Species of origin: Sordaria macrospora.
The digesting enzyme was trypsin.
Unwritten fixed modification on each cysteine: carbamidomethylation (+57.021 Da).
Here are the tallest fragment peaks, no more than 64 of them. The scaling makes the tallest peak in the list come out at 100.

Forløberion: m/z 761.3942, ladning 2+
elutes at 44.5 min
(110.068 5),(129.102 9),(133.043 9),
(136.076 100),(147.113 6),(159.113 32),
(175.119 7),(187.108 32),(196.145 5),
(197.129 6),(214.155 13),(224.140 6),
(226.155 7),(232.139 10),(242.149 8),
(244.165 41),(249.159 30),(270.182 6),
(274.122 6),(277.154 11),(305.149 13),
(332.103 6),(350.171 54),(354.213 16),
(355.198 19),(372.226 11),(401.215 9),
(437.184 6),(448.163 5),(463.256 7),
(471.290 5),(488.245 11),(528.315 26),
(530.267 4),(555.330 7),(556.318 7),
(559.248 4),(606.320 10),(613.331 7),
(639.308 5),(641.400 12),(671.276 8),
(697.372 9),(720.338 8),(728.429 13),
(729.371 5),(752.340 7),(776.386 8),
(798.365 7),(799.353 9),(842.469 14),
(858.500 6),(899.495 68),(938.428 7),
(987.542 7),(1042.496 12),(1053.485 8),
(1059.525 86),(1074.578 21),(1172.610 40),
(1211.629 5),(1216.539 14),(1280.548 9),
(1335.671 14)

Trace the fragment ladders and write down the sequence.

With m/z 761.3942 and charge 2+, the precursor has a neutral mass of 1520.774 Da.

Reading from the C-terminal end, the y series starts at water plus a proton (19.018):
y1 147.113: +128.095 = K
y2 244.165: +97.052 = P
y3 372.226: +128.061 = Q
y4 471.290: +99.064 = V
y5 528.315: +57.025 = G
y6 641.400: +113.085 = L/I
y7 728.429: +87.029 = S
y8 842.469: +114.040 = N
y9 899.495: +57.026 = G
y10 1059.525: +160.030 = C(+57.02)
y11 1172.610: +113.085 = L/I
y12 1335.671: +163.061 = Y
Gap between the last y ion and the whole peptide (MH+): 186.11 = a gap, perhaps S + V

The b series goes from the N-terminus, and its starting value is a proton (1.007):
b2 187.108: +186.101 = a gap, perhaps S + V
b3 350.171: +163.063 = Y
b4 463.256: +113.085 = L/I

These singly charged ions give only part of the sequence: [186.101]YLCGNSLGVQPK. Each L may be isoleucine.

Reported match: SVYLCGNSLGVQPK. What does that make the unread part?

186.101 Da is SV, whose residues add up to 186.100.
Calculated mass 1520.766 Da; observed 1520.774 Da.

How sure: 99%
Interpreted peaks: 136.076 (immonium Y), 1059.525 (y_10), 899.495 (y_9), 350.171 (b_3), 244.165 (y_2), 1172.610 (y_11), 187.108 (b_2), 159.113 (a_2), 249.159 (int YL-28), 528.315 (y_5), 355.198 (y_3-17), 354.213 (y_3-18), 842.469 (y_8), 1335.671 (y_12), 728.429 (y_7), 1042.496 (y_10-17), 641.400 (y_6), 372.226 (y_3), 277.154 (int YL), 129.102 (y_1-18), 133.043 (immonium C(cam)), 226.155 (y_2-18), 463.256 (b_4), 270.182 (int LGV), 437.184 (int YLC), 332.103 (int CGN), 147.113 (y_1), 274.122 (int LC), 471.290 (y_4), 530.267 (y_10^2+)